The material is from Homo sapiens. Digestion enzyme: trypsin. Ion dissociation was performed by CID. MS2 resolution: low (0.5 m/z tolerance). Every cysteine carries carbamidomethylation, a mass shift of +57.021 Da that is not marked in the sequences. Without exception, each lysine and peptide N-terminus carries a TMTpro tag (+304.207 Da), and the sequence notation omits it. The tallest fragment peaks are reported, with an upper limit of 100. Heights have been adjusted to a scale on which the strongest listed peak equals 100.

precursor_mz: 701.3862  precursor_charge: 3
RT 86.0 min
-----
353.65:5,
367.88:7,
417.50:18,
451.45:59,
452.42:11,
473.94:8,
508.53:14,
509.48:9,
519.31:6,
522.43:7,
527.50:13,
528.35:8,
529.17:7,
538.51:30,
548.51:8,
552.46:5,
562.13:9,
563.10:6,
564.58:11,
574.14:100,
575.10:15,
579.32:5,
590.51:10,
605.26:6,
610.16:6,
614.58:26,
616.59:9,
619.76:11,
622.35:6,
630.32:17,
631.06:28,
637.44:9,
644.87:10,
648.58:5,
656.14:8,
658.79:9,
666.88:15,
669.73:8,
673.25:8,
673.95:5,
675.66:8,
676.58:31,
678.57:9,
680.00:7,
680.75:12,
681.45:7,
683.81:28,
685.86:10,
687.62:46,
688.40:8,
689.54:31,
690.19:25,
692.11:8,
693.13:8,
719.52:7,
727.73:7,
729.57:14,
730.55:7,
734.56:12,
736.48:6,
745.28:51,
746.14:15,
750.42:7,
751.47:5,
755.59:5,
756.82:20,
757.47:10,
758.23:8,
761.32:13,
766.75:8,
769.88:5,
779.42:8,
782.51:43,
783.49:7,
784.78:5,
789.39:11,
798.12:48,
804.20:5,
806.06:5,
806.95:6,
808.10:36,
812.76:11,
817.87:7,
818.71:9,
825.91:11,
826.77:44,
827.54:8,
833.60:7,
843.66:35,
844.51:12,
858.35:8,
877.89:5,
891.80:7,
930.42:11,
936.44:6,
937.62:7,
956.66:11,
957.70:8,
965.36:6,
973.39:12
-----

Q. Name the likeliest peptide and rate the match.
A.
- YEHVLEALNDYK | 0.99

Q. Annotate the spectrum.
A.
451.45 → y1
614.58 → y2
729.57 → y3
843.66 → y4
956.66 → y5
734.56 → b3
833.60 → b4
417.50 → b4++
538.51 → b6++
574.14 → b7++
687.62 → b9++
745.28 → b10++
826.77 → b11++
452.42 → y1 iso1
730.55 → y3 iso1
844.51 → y4 iso1
957.70 → y5 iso1

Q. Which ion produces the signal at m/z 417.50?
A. The peak at m/z 417.50 is the ion b4++, which here means the first 4 residues (YEHV), charge 2+.

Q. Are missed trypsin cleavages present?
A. The peptide contains none.

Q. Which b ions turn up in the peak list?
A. b3, b4, b6, b7, b9, b10 and b11.

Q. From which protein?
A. Metal-response element-binding transcription factor 2 (MTF2, Q9Y483), residues 317 to 328.